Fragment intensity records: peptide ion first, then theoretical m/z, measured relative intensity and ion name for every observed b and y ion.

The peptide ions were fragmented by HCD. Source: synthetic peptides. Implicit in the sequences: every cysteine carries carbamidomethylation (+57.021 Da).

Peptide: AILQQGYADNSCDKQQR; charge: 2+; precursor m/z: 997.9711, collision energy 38
- 559.331   100.0 <y4>
- 185.128   81.0 <b2>
- 1035.464   79.0 <y8>
- 1221.528   55.0 <y10>
- 1441.612   49.0 <y12>
- 1150.491   38.0 <y9>
- 921.421   29.0 <y7>
- 298.213   28.0 <b3>
- 175.119   24.0 <y1>
- 431.236   24.0 <y3>
- 303.178   21.0 <y2>
- 834.389   17.0 <y6>
- 674.358   15.0 <y5>
- 1384.591   15.0 <y11>
- 426.271   10.0 <b4>
- 1569.671   9.0 <y13>
- 785.339   7.0 <y13++>
- 611.267   6.0 <y10++>
- 575.749   5.0 <y9++>
- 721.310   5.0 <y12++>
- 518.235   4.0 <y8++>
- 554.330   3.0 <b5>
- 692.799   2.0 <y11++>
- 905.910   2.0 <y15++>

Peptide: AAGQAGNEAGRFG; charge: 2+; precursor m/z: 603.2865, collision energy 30
- 878.411   100.0 <y9>
- 807.374   94.0 <y8>
- 507.267   36.0 <y5>
- 143.081   28.0 <b2>
- 328.162   25.0 <b4>
- 636.310   22.0 <y6>
- 436.230   21.0 <y4>
- 750.353   19.0 <y7>
- 1063.492   16.0 <y11>
- 399.199   15.0 <b5>
- 200.103   10.0 <b3>
- 223.108   6.0 <y2>
- 492.236   5.0 <b11++>
- 532.249   5.0 <y11++>

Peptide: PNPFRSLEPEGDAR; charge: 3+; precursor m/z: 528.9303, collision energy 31
- 687.344   100.0 <y12++>
- 246.156   37.0 <y2>
- 212.103   35.0 <b2>
- 744.365   21.0 <y13++>
- 644.300   20.0 <y6>
- 322.654   14.0 <y6++>
- 418.204   6.0 <y4>
- 941.484   5.0 <b8>
- 175.119   3.0 <y1>
- 471.246   3.0 <b8++>
- 547.247   3.0 <y5>
- 638.818   3.0 <y11++>
- 565.283   2.0 <y10++>
- 773.342   2.0 <y7>
- 670.318   1.0 <b12++>

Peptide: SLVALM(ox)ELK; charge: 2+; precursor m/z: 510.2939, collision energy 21
- 819.464   100.0 <y7>
- 720.396   84.0 <y6>
- 201.123   76.0 <b2>
- 410.236   47.0 <y7++>
- 300.192   31.0 <b3>
- 649.359   25.0 <y5>
- 371.229   10.0 <b4>
- 536.275   10.0 <y4>
- 147.113   5.0 <y1>
- 260.197   3.0 <y2>
- 484.313   3.0 <b5>
- 873.475   3.0 <b8>
- 389.239   2.0 <y3>
- 466.778   2.0 <y8++>
- 760.391   1.0 <b7>

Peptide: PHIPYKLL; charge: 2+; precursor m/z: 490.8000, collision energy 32
- 235.119   100.0 <b2>
- 633.397   25.0 <y5>
- 348.203   21.0 <b3>
- 245.186   11.0 <y2>
- 746.481   10.0 <y6>
- 373.281   9.0 <y3>
- 132.102   7.0 <y1>
- 608.319   7.0 <b5>
- 425.253   5.0 <b7++>
- 442.274   5.0 <y7++>
- 368.711   2.0 <b6++>
- 536.344   2.0 <y4>

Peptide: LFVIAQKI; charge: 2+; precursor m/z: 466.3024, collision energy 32
- 261.160   100.0 <b2>
- 260.197   72.0 <y2>
- 671.445   70.0 <y6>
- 572.377   57.0 <y5>
- 459.293   46.0 <y4>
- 132.102   27.0 <y1>
- 360.228   23.0 <b3>
- 818.513   16.0 <y7>
- 388.255   15.0 <y3>

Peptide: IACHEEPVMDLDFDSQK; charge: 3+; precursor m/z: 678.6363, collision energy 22
- 739.326   100.0 <y6>
- 936.424   86.0 <b8>
- 967.437   83.0 <y8>
- 419.182   77.0 <b7++>
- 740.303   72.0 <b6>
- 1098.477   67.0 <y9>
- 591.750   65.0 <b10++>
- 468.716   44.0 <b8++>
- 852.410   44.0 <y7>
- 624.299   41.0 <y5>
- 549.742   40.0 <y9++>
- 647.803   28.0 <y11++>
- 648.292   28.0 <b11++>
- 1182.492   27.0 <b10>
- 534.236   25.0 <b9++>
- 477.230   17.0 <y4>
- 426.709   15.0 <y7++>
- 147.113   13.0 <y1>
- 705.805   13.0 <b12++>
- 1067.465   13.0 <b9>
- 185.128   9.0 <b2>
- 362.203   9.0 <y3>
- 484.222   8.0 <y8++>
- 370.655   7.0 <b6++>
- 836.853   6.0 <b14++>
- 925.390   6.0 <y15++>
- 960.909   6.0 <y16++>
- 611.261   5.0 <b5>